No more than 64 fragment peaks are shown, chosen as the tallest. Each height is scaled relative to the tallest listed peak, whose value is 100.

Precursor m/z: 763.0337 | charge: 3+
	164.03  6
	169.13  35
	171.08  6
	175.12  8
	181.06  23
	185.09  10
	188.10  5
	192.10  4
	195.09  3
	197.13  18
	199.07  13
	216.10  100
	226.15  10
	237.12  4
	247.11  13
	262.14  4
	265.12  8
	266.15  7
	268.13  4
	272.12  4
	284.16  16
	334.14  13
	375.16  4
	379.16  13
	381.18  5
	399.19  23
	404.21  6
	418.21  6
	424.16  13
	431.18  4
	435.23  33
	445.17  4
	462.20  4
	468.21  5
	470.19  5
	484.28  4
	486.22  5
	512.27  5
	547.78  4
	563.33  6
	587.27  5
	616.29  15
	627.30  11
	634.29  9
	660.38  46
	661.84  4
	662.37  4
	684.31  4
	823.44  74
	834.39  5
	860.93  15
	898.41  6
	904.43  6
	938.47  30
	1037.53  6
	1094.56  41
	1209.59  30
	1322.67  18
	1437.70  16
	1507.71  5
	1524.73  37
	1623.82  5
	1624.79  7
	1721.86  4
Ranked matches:
1) SQYTSPVSDLDGVDYPKPYR: confident, 99%
Modifications: none
Molecular formula: C102H151N25O35
Theoretical neutral mass: 2286.0804 Da
Matched intensity: 78%
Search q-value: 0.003
Observed mass: 2286.079 Da
Specificity: one end was not made by the enzyme
Peak labels: internal PV-CO at 169.13; y1 at 175.12; internal SP at 185.09; a2 at 188.10; internal PV at 197.13; b2-NH3 at 199.07; b2 at 216.10; internal PK at 226.15; internal YT-CO at 237.12; internal YT-H2O at 247.11; internal YT at 265.12; internal SPV-H2O at 266.15; internal DGV at 272.12; internal SPV at 284.16; b3 at 379.16; internal PVSD at 399.19; y3-NH3 at 418.21; internal SDLD at 431.18; y3 at 435.23; b4-H2O at 462.20; y9++ at 547.78; y4 at 563.33; internal PVSDLD at 627.30; y5 at 660.38; y11++ at 661.84; y6 at 823.44; y15++ at 860.93; y7 at 938.47; y8 at 1037.53; y9 at 1094.56; y10 at 1209.59; y11 at 1322.67; y12 at 1437.70; y13-NH3 at 1507.71; y13 at 1524.73

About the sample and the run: Cleaved with trypsin. The technique used to fragment the peptides was HCD.